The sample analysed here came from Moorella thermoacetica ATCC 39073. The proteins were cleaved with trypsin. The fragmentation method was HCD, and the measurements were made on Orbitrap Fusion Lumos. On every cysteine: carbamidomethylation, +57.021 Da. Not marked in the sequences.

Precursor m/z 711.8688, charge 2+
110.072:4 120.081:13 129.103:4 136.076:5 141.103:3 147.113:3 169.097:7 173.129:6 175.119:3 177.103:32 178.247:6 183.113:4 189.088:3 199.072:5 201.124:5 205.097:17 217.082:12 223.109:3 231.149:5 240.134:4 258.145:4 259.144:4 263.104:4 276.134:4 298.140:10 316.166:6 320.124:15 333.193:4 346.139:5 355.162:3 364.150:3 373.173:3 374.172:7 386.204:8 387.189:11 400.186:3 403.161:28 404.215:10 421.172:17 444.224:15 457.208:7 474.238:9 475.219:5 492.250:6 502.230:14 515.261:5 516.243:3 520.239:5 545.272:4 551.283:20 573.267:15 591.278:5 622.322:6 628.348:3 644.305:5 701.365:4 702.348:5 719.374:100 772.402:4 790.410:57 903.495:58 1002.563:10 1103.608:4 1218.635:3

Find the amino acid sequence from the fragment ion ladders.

The precursor m/z of 711.8688 at charge 2+ translates to a neutral mass of 1421.723 Da.

Take water plus a proton (19.018) as the start and read the y series from the C-terminus:
y1 147.113: +128.095 = K
y3 404.215: +257.102 = a gap that may be A + W, or C(+57.02) + P, or E + Q (this step gives no order)
y4 551.283: +147.068 = F
y5 622.322: +71.039 = A
y6 719.374: +97.052 = P
y7 790.410: +71.036 = A
y8 903.495: +113.085 = L/I
y9 1002.563: +99.068 = V
y10 1103.608: +101.045 = T
y11 1218.635: +115.027 = D
Gap from the last y ion to MH+: 204.10 = a gap that may be F + G (this step gives no order)

b ladder (N-terminus first), start = proton (1.007):
b2 205.097: +204.090 = a gap that may be F + G (this step gives no order)
b3 320.124: +115.027 = D
b4 421.172: +101.048 = T
b5 520.239: +99.067 = V

The steps fix [gap 204.090]DTVLAPAF[gap 257.102]K, where a mass stands for residues that they leave open. Read L as L or I.

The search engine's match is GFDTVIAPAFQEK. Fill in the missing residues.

204.090 = GF (calculated 204.090)
257.102 = QE (calculated 257.101)
Peptide mass: 1421.719 Da (calculated).

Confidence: almost certain
Fragment assignments: 719.374 y_6, 903.495 y_8, 790.410 y_7, 177.103 a_2, 403.161 b_4-18, 551.283 y_4, 421.172 b_4, 205.097 b_2, 320.124 b_3, 573.267 internal PAFQE, 444.224 internal PAFQ, 502.230 b_5-18, 120.081 immonium F, 217.082 internal DT, 387.189 y_3-17, 404.215 y_3, 1002.563 y_9, 386.204 y_3-18, 169.097 internal AP, 173.129 internal TV-28, 316.166 internal PAF, 622.322 y_5, 492.250 a_5, 520.239 b_5, 201.124 internal TV, 199.072 internal DT-18, 346.139 internal FDT-18, 702.348 y_6-17, 1103.608 y_10, 772.402 y_7-18, 263.104 internal FD, 701.365 y_6-18, 129.103 y_1-18, 240.134 internal APA, 258.145 y_2-18, 276.134 internal FQ, 183.113 internal TV-18, 1218.635 y_11, 147.113 y_1, 141.103 internal AP-28, 189.088 internal DT-28, 364.150 internal FDT